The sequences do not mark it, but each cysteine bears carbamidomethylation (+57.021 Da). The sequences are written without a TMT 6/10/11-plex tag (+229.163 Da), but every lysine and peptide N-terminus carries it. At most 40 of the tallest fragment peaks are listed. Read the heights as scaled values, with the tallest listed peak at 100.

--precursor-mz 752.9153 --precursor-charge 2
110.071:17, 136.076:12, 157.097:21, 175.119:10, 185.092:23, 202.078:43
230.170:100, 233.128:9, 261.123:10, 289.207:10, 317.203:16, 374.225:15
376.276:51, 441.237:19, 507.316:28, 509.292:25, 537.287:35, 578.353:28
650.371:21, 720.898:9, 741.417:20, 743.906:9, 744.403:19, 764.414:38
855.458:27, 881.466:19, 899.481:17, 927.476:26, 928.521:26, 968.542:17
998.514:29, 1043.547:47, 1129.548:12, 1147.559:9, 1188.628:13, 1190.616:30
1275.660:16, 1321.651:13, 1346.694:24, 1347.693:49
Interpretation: SGYLNYAMK
Confidence: 99%
Molecular formula: C63[13C]8H111N13[15N]2O18S
Monoisotopic mass: 1503.8161 Da
Matched intensity: 59%
Cleavages seen: 8 of 8
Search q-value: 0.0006
Measured neutral mass: 1503.816 Da
Matched peaks: 376.276 y1, 507.316 y2, 578.353 y3, 741.417 y4, 855.458 y5, 968.542 y6, 1188.628 y8, 317.203 b1, 374.225 b2, 537.287 b3, 650.371 b4, 764.414 b5, 927.476 b6, 998.514 b7, 1129.548 b8, 289.207 a1, 509.292 a3, 899.481 a6, 743.906 p-H2O++, 744.403 p-NH3++, 136.076 Imm-Y, 230.170 intact tag

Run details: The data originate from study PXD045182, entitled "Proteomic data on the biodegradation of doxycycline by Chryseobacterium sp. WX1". Sample organism: Chryseobacterium sp. P567. The sample: strain: WX1; material: cells; time: 24 h; medium: doxycycline degradation medium. Protease: trypsin. Data were collected with HCD fragmentation on Orbitrap Exploris 480.